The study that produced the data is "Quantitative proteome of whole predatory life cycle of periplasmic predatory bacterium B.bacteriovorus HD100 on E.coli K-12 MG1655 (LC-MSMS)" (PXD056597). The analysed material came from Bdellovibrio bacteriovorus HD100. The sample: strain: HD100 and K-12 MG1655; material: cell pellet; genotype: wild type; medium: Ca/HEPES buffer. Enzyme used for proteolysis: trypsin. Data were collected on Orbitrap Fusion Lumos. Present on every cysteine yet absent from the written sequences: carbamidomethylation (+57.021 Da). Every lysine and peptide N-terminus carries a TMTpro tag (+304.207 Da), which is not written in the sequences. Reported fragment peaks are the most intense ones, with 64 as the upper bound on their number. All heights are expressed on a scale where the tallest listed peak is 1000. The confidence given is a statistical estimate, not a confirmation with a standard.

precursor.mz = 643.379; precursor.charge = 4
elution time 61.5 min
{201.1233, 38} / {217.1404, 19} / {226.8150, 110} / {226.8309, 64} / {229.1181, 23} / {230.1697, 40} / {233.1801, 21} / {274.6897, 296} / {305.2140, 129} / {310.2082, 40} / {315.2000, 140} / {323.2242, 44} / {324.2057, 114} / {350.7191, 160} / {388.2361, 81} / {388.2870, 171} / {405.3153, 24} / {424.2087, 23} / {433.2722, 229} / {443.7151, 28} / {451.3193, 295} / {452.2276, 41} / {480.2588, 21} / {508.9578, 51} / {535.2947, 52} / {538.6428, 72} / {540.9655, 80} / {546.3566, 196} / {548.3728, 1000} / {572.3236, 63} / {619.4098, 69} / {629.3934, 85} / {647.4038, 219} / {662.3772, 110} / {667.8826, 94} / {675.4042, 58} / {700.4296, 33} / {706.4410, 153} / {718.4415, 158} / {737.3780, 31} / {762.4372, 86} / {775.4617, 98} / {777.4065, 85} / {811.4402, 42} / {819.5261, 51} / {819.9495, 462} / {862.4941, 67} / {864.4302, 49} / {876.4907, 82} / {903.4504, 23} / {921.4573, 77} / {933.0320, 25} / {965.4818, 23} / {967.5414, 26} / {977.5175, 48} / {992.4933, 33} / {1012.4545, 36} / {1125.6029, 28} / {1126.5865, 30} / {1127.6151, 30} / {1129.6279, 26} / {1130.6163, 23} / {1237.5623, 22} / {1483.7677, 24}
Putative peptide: QITAGSDNKDILSAPK - 0.99
Modified residues: only the fixed ones | Calculated monoisotopic mass: 2569.4897 Da | Cleavages seen: 14 of 15 | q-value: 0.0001 | Protein's organism: Bdellovibrio bacteriovorus | Observed mass: 2569.487 Da | Order not shown by the fragments: N8-K9
Identified fragments: y2 = 548.3728 | b10++ = 819.9495 | y2++ = 274.6897 | y1 = 451.3193 | b1 = 433.2722 | b3 = 647.4038 | b2 = 546.3566 | b4 = 718.4415 | y4 = 706.4410 | cleaved tag = 305.2140 | int DNK = 662.3772 | b5 = 775.4617 | b9++ = 762.4372 | b3-H2O = 629.3934 | int DNKD = 777.4065 | b11++ = 876.4907 | y3 = 619.4098 | b6 = 862.4941 | y5 = 819.5261 | b7 = 977.5175 | b10-NH3++ = 811.4402 | y3++ = 310.2082 | int LS = 201.1233 | b4-H2O = 700.4296 | b13-H2O++ = 967.5414 | b12++ = 933.0320 | int DI = 229.1181